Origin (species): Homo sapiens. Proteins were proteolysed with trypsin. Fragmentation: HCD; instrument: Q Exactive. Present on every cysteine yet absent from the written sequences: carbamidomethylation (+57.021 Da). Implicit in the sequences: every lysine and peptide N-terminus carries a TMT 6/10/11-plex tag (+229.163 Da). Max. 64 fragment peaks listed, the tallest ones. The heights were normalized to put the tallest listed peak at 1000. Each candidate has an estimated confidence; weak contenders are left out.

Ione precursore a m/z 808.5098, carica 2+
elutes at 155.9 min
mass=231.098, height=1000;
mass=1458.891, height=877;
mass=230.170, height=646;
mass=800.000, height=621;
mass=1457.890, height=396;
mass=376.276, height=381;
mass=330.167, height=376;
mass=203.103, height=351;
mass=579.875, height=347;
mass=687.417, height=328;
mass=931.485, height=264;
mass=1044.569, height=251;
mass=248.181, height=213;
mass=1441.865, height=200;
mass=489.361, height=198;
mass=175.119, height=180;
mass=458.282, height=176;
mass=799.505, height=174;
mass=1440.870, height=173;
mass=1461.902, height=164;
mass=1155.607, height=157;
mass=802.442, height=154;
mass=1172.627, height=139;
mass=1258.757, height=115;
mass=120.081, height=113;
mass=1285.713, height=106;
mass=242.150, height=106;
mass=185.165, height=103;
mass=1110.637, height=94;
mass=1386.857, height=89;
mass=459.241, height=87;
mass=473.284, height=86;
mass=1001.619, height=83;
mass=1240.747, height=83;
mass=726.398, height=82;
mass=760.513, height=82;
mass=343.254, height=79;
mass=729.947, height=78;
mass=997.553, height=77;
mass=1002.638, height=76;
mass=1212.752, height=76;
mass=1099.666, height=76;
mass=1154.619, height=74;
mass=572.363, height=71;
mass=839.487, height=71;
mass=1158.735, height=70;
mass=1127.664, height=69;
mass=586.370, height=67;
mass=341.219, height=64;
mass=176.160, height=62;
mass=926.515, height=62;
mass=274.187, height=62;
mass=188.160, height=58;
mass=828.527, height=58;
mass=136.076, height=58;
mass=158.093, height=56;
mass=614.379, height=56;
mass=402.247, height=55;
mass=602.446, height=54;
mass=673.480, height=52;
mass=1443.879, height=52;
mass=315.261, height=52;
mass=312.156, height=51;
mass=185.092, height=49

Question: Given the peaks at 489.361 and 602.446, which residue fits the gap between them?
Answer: The residue matching the gap of 113.085 is leucine or isoleucine (L/I), residue mass 113.084.

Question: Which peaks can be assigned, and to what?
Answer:
  376.276 y1 +K
  489.361 y2 +L
  602.446 y3 +I
  673.480 y4 +A
  760.513 y5 +S
  1002.638 y7 +EI
  1158.735 y8 +R
  579.875 y8++
  343.254 b1 +I
  458.282 b2 +D
  614.379 b3 +R
  1127.664 b8
  1240.747 b9 +L
  726.398 b4-NH3
  839.487 b5-NH3
  926.515 b6-NH3
  997.553 b7-NH3
  1110.637 b8-NH3
  315.261 a1
  1099.666 a8
  1212.752 a9
  799.505 precursor-H2O++
  800.000 precursor-NH3++
  312.156 int. EIS-H2O
  330.167 int. EIS
  230.170 intact tag

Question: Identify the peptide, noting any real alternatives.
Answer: {"IDREISAILK": "99%"}

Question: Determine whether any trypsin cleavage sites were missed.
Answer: Missed sites: 1, after R3.